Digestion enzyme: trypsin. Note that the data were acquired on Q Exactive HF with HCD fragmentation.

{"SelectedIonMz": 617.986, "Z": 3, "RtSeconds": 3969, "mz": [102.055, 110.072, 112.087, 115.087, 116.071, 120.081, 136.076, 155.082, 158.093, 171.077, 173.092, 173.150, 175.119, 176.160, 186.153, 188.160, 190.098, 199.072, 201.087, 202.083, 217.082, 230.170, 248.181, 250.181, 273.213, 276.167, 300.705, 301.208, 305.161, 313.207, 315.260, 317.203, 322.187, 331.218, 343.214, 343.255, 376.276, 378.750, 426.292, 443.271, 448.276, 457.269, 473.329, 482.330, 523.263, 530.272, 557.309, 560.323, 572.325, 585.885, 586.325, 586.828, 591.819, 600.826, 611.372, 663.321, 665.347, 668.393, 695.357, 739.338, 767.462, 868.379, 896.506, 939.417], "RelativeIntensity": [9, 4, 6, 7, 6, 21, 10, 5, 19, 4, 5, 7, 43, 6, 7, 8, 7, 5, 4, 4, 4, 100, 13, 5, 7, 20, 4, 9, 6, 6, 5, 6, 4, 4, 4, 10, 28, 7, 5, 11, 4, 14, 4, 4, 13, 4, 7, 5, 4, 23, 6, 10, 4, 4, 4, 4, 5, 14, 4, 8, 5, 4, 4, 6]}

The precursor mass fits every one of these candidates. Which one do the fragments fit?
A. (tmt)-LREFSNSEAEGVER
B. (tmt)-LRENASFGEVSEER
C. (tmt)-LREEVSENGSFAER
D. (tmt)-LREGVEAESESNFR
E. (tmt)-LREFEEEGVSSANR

Answer: D

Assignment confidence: secure
Peaks accounted for: E immonium (102.055) | R-NH3 immonium (112.087) | F immonium (120.081) | y1-NH3 (158.093) | y1 (175.119) | intact tag (230.170) | b2 2+ (250.181) | y2-NH3 (305.161) | a1 (315.260) | y2 (322.187) | b4 2+ (343.214) | b1 (343.255) | b6 2+ (457.269) | b2-NH3 (482.330) | y4 (523.263) | b8 2+ (557.309) | b9-H2O 2+ (591.819) | b9 2+ (600.826) | b3-NH3 (611.372) | b10 2+ (665.347) | b4-NH3 (668.393) | y6 (739.338) | b5-NH3 (767.462) | y7 (868.379) | b6-NH3 (896.506) | y8 (939.417)